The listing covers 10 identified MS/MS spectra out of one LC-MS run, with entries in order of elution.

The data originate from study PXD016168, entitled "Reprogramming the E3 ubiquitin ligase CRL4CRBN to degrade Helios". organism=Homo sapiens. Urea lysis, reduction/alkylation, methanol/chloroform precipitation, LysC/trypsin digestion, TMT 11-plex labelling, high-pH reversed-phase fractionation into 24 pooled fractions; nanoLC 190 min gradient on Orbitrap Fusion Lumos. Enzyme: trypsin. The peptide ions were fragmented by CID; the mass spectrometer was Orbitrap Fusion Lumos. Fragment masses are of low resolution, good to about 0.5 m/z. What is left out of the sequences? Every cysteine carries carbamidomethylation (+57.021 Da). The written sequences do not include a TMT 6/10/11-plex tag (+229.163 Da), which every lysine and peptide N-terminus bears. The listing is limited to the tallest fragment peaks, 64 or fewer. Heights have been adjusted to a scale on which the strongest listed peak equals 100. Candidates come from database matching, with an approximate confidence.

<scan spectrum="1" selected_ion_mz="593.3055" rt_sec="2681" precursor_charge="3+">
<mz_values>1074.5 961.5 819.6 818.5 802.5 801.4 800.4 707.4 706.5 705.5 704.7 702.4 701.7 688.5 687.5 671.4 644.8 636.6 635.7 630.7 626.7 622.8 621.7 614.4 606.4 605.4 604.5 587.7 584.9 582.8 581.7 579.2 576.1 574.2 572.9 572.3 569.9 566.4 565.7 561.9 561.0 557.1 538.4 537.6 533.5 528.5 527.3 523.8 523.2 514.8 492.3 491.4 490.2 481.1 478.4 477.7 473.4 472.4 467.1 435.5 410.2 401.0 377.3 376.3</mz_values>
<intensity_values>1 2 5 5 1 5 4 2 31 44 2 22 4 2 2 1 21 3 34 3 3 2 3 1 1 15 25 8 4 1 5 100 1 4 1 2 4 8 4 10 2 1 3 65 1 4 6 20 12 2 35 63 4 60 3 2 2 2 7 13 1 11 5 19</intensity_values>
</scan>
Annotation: y1 +K 376.3 | y2 +D 491.4 | y3 +L 604.5 | y4 +T 705.5 | y5 +I 818.5 | b2 +CH 527.3 | b5 +SGE 800.4 | b6^2 +C 481.1 | b7^2 +I 537.6 | b9^2 +TL 644.8 | y4-H2O 687.5 | b5^2 or y5-H2O^2 401.0 | y1+i 377.3
Assignment: CHSGECITLDK (99%)
Modifications: only the fixed ones
Order not shown by the fragments: C1-H2, S3-E5

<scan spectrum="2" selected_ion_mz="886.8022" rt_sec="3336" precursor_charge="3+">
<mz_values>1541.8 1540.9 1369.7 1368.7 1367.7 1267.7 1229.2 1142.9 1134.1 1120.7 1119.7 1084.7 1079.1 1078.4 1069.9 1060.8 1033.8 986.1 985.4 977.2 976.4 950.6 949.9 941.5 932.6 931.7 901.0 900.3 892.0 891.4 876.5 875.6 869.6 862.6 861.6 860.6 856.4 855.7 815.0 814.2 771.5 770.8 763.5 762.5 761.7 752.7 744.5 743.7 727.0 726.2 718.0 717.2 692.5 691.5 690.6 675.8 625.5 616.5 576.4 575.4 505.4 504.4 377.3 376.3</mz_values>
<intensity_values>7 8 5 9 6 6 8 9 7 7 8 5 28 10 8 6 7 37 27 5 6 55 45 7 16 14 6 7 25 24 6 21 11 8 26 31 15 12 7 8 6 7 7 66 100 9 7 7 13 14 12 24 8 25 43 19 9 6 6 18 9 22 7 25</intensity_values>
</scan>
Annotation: y1 +K 376.3 | y2 +Q 504.4 | y3 +A 575.4 | y4 +D 690.6 | y5 +A 761.7 | y6 +V 860.6 | y7 +A 931.7 | y9 +ST 1119.7 | y16^2 892.0 | b12 1367.7 | b14^2 +TA 770.8 | b15^2 +S 814.2 | b17^2 +TA 900.3 | b18^2 +V 949.9 | b19^2 +A 985.4 | b21^2 +DA 1078.4 | b13-H2O^2 726.2 | b16-H2O^2 855.7 | b20-H2O^2 1033.8 | y1+i 377.3 | y2+i 505.4 | y3+i 576.4 | y4+i 691.5 | y9+i 1120.7
Assignment: GTTTNATSTTTTTASTAVADAQK (90%)
Modifications: only the fixed ones
Order not shown by the fragments: G1-T7, S8-T12, T13-A14

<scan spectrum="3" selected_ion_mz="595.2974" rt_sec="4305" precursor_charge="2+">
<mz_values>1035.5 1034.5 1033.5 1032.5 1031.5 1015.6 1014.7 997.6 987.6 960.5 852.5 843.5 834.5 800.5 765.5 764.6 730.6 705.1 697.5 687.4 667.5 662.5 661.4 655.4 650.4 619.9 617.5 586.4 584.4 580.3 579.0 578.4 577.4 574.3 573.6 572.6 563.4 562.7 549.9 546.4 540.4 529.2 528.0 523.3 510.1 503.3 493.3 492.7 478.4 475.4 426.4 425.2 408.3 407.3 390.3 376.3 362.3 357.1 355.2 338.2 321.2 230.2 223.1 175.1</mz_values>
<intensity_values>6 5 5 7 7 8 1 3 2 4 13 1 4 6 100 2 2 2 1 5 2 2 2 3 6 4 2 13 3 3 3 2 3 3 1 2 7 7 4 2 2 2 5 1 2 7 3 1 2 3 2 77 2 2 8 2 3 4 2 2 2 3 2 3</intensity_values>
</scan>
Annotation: y1 +R 175.1 | y3 +SY 425.2 | y4 +D 540.4 | y5 +F 687.4 | y6 +L 800.5 | b1 +C 390.3 | b2 +L 503.3 | b3 +F 650.4 | b4 +D 765.5 | b5 +S 852.5 | b6 +Y 1015.6 | y2-NH3 321.2 | y3-NH3 408.3 | b5-H2O 834.5 | b6-H2O 997.6 | a1 362.3 | a2 475.4 | a6 987.6 | precursor-H2O^2 586.4 | y3+i 426.4
Assignment: CLFDSYR (99%)
Modifications: only the fixed ones
Order not shown by the fragments: none

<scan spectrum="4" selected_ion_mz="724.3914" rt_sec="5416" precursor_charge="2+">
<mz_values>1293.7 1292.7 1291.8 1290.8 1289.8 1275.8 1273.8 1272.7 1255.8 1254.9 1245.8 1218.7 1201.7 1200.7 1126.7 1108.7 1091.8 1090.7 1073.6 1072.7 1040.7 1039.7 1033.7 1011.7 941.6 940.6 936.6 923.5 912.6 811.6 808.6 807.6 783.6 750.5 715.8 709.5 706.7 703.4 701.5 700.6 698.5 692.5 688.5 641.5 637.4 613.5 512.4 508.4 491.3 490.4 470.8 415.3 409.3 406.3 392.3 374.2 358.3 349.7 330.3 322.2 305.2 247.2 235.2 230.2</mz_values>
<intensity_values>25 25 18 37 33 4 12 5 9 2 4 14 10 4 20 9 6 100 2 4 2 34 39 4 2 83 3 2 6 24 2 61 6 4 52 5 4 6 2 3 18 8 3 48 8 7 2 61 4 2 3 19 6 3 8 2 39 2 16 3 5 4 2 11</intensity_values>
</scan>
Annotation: y2 +FR 322.2 | y3 +S 409.3 | y4 +V 508.4 | y5 +E 637.4 | y6 +L 750.5 | y7 +G 807.6 | y8 +E 936.6 | y9 +P 1033.7 | y10 +G 1090.7 | b1 +Q 358.3 | b2 +G 415.3 | b3 +P 512.4 | b4 +E 641.5 | b5 +G 698.5 | b6 +L 811.6 | b7 +E 940.6 | b8 +V 1039.7 | b9 +S 1126.7 | b10 +F 1273.8 | y2-NH3 305.2 | y3-NH3 392.3 | y4-H2O 490.4 | y4-NH3 491.3 | y10-H2O 1072.7 | b7-NH3 923.5 | b9-H2O 1108.7 | b10-H2O 1255.8 | a1 330.3 | a4 613.5 | a6 783.6 | a7 912.6 | a8 1011.7 | a10 1245.8 | precursor-H2O^2 715.8 | y7+i 808.6 | b7+i 941.6 | b8+i 1040.7 | y10+i 1091.8
Assignment: QGPEGLEVSFR (99%)
Modifications: only the fixed ones
Order not shown by the fragments: none

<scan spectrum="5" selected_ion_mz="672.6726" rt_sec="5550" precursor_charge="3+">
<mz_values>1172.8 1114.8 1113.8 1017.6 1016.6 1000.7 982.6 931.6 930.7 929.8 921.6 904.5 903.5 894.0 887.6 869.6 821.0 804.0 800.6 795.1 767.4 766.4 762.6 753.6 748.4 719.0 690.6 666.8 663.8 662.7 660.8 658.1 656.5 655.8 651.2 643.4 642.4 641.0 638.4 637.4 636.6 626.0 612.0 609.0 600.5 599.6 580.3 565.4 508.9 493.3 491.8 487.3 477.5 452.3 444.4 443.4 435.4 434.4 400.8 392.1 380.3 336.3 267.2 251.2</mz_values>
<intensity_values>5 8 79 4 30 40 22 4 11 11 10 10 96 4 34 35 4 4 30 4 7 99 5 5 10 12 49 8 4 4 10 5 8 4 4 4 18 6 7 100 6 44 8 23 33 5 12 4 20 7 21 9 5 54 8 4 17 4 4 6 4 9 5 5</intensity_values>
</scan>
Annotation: y4 493.3 | y5 +S 580.3 | y6 +G 637.4 | y7 +E 766.4 | y8 +H 903.5 | y8^2 452.3 | y9 +L 1016.6 | y9^2 508.9 | y10^2 +I 565.4 | y11^2 +S 609.0 | b2 +EQ 487.3 | b3 +L 600.5 | b4^2 +A 336.3 | b5 +E 800.6 | b6 +S 887.6 | b7 +I 1000.7 | b8 +L 1113.8 | b9^2 +H 626.0 | b10^2 +E 690.6 | b11^2 +G 719.0 | b12^2 +S 762.6 | b15^2 +TGC 921.6 | y7-H2O 748.4 | b6-H2O 869.6 | b7-H2O 982.6 | b12-H2O^2 753.6 | b13-H2O^2 804.0 | y6+i 638.4 | y7+i 767.4 | y8+i 904.5 | y9+i 1017.6 | b8+i 1114.8
Assignment: EQLAESILHEGSTGCR (99%)
Modifications: only the fixed ones
Order not shown by the fragments: E1-Q2, T13-C15

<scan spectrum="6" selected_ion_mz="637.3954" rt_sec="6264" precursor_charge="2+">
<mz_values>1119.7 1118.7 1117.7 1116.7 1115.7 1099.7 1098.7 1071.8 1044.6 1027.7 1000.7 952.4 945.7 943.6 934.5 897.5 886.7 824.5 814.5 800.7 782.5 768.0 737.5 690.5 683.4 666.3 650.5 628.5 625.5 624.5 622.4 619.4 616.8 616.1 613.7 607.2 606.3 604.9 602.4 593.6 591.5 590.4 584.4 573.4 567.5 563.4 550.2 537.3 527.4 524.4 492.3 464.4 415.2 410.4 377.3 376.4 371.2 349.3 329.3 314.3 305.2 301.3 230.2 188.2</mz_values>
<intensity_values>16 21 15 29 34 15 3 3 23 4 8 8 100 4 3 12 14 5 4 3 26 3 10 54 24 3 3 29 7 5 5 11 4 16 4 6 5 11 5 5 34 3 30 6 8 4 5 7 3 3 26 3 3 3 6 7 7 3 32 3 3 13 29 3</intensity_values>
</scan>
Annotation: y6 584.4 | y7 +V 683.4 | y8 +V 782.5 | y9 +Y 945.7 | b1 +V 329.3 | b2 +Y 492.3 | b3 +V 591.5 | b4 +V 690.5 | b6 +PV 886.7 | b7 +G 943.6 | b8 +G 1000.7 | b9 +V 1099.7 | y3-NH3 314.3 | y4-NH3 371.2 | y6-NH3 567.5 | b3-H2O 573.4 | a1 301.3 | a2 464.4 | a3 563.4 | precursor-H2O^2 628.5
Assignment: VYVVPVGGVR (99%)
Modifications: only the fixed ones
Order not shown by the fragments: P5-V6

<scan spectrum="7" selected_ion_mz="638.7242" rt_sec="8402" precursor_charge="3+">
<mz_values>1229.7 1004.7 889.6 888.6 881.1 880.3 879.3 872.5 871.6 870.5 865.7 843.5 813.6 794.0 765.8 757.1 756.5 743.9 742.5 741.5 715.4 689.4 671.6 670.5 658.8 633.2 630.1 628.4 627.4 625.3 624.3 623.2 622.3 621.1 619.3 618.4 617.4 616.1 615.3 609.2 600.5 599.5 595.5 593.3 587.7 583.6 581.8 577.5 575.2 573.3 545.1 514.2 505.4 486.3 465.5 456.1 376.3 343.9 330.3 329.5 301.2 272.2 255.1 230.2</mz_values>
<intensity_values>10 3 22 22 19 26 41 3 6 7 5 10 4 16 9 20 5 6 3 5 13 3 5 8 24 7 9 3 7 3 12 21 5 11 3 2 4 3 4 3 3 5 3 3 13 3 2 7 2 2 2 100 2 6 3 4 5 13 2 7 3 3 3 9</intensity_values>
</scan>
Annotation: y2 +PR 272.2 | y4 +TI 486.3 | y5 +I 599.5 | y6 +A 670.5 | y7 +A 741.5 | y8 +F 888.6 | b2^2 +VK 343.9 | b5^2 +PQD 514.2 | b6^2 +F 587.7 | b7^2 +A 623.2 | b8^2 +A 658.8 | b9^2 +I 715.4 | b10^2 +T 765.8 | a1 301.2 | y5+i 600.5
Assignment: VKPQDFAAITIPR (99%)
Modifications: only the fixed ones
Order not shown by the fragments: V1-K2, P3-D5, P12-R13

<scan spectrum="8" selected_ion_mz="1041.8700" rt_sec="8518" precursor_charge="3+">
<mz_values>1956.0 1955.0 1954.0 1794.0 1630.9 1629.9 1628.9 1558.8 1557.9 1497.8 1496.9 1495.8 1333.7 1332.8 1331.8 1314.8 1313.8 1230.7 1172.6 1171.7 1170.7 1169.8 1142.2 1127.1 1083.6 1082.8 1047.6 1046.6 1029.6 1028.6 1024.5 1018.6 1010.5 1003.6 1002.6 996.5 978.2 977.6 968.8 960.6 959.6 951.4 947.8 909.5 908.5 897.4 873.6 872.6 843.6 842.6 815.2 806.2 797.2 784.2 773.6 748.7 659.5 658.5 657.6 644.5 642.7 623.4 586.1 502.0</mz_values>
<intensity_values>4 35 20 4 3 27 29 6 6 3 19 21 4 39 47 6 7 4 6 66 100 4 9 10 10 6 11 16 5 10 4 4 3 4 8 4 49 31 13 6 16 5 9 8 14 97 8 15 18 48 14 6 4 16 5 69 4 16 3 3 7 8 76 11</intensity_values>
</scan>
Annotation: y4 658.5 | y6 +PS 842.6 | y7 +C 1002.6 | y7^2 502.0 | y9 +PA 1170.7 | y9^2 586.1 | y12 +PDI 1495.8 | y12^2 748.7 | y13^2 +A 784.2 | y15^2 +PE 897.4 | y16^2 +T 947.8 | b4 644.5 | b5 +E 773.6 | b6 +V 872.6 | b7 +S 959.6 | b8 +S 1046.6 | b10 +PS 1230.7 | b11 +T 1331.8 | b13 +PE 1557.9 | b14 +A 1628.9 | b14^2 815.2 | b17 +PDI 1954.0 | b17^2 977.6 | b8-H2O 1028.6 | b11-H2O 1313.8 | b14-H2O^2 806.2 | b17-H2O^2 968.8 | y4+i 659.5 | y6+i 843.6 | b6+i 873.6 | b7+i 960.6 | y7+i 1003.6 | b8-H2O+i 1029.6 | b8+i 1047.6 | y9+i 1171.7 | b11-H2O+i 1314.8 | b11+i 1332.8 | y12+i 1496.9 | b13+i 1558.8 | b14+i 1629.9
Assignment: LSVDEVSSPSTPEAPDIPACPSPGQK (99%)
Modifications: only the fixed ones
Order not shown by the fragments: L1-D4, P9-S10, P12-E13, P15-I17, P18-A19, P21-S22, P23-K26

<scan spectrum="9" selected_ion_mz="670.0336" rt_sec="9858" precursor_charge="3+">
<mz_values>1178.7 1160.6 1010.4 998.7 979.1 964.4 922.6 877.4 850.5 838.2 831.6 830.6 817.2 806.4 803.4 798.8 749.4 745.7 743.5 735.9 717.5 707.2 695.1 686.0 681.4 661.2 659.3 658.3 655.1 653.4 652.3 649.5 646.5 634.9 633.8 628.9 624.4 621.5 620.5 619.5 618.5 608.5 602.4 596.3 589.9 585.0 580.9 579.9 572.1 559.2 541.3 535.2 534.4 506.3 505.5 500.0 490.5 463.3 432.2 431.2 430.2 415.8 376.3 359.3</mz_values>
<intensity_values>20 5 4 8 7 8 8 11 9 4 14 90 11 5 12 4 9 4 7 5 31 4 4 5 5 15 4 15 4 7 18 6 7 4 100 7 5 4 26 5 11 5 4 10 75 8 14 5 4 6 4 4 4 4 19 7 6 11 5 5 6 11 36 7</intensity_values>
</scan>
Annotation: y1 +K 376.3 | y2 +E 505.5 | y3 +D 620.5 | y4 +E 749.4 | y5 +T 850.5 | y7^2 +AC 541.3 | y8 +P 1178.7 | y8^2 589.9 | y9^2 +L 646.5 | b2 +FL 490.5 | b3 +Q 618.5 | b4 +V 717.5 | b5 +L 830.6 | b5^2 415.8 | b7 +PA 998.7 | b7^2 500.0 | b8^2 +C 579.9 | b10^2 +TE 695.1 | b12^2 +DE 817.2 | y3-H2O 602.4 | y8-H2O 1160.6 | y8-H2O^2 580.9 | b11-H2O^2 743.5 | b3+i 619.5 | b5+i 831.6
Assignment: FLQVLPACTEDEK (99%)
Modifications: only the fixed ones
Order not shown by the fragments: F1-L2

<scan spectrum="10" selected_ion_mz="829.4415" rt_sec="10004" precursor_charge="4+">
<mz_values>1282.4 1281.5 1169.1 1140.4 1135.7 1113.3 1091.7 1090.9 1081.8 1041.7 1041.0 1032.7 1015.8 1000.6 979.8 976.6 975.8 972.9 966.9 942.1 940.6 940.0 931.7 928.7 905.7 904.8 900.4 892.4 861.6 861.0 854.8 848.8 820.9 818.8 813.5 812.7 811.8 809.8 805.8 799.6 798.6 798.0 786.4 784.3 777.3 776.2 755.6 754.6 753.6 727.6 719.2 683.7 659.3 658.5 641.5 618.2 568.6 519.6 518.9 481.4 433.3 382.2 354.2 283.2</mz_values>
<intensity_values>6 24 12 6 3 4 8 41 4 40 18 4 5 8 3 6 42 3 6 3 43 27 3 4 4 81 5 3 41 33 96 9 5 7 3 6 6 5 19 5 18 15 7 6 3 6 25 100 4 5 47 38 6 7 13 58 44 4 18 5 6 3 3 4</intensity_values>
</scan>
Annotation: y16^2 861.0 | y17^2 +S 904.8 | y18^2 +A 940.0 | y19^2 +A 975.8 | y20^2 +M 1041.0 | y21^2 +V 1090.9 | y23^2 +GV 1169.1 | y25^2 +PQ 1281.5 | y25^3 854.8 | b5 641.5 | b8 +LPQ 979.8 | b9^2 +G 518.9 | b15^2 798.0 | y8-NH3 900.4 | b3-H2O 481.4 | b10^2 or y16-H2O^3 568.6 | b12^2 or y12^2 683.7 | y25-H2O^3 or y25-NH3^3 848.8
Assignment: APTAALPQGVVMAASPGSLHSPQQLAEEATR (90%)
Modifications: only the fixed ones
Order not shown by the fragments: A1-A5, P7-Q8, P16-R31